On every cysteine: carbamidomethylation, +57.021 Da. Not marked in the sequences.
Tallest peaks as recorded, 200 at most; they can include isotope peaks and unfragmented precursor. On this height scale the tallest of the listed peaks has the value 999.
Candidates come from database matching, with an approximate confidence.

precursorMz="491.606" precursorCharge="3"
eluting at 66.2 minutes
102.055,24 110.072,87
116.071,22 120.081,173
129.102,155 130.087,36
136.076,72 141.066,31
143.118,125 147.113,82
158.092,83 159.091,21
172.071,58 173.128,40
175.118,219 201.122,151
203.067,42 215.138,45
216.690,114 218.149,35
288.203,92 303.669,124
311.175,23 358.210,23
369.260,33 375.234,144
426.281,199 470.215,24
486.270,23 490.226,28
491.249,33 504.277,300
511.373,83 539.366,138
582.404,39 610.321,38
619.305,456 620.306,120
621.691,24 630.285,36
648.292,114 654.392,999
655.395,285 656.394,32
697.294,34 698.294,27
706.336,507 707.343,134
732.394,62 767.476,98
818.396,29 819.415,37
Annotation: imm E 102.055, y1-17 158.092, internal LS-28 173.128, y1 175.118, internal LS 201.122, internal SD 203.067, y2 288.203, y3-17 358.210, b3 369.260, y3 375.234, b4 426.281, y4-18 486.270, y4 504.277, a5 511.373, b5 539.366, y5 619.305, y5 M+1 620.306, b6 654.392, b6 M+1 655.395, b6 M+2 656.394, y6 706.336, y6 M+1 707.343, b7 767.476, y7 819.415
Possible identities:
1. RVLGLDLSDESLR [confident, 99%]
Molecular formula: C62H109N19O22
Calculated monoisotopic mass: 1471.7995 Da
Source protein: Methyltransferase domain-containing protein (SMU_1612c, Q8DSZ1)
Location: 77-89
Organism: Streptococcus mutans
Precursor neutral mass: 1471.796 Da
Order taken from the database: R1-L3

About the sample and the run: Derived from Streptococcus mutans serotype C. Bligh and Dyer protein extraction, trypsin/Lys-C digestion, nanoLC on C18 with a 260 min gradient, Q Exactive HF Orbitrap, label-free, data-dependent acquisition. Sample conditions: material: cytoplasmic membrane; medium: Terleckyj defined medium; genotype: wild type. Enzyme used for proteolysis: trypsin. Measured on Q Exactive HF.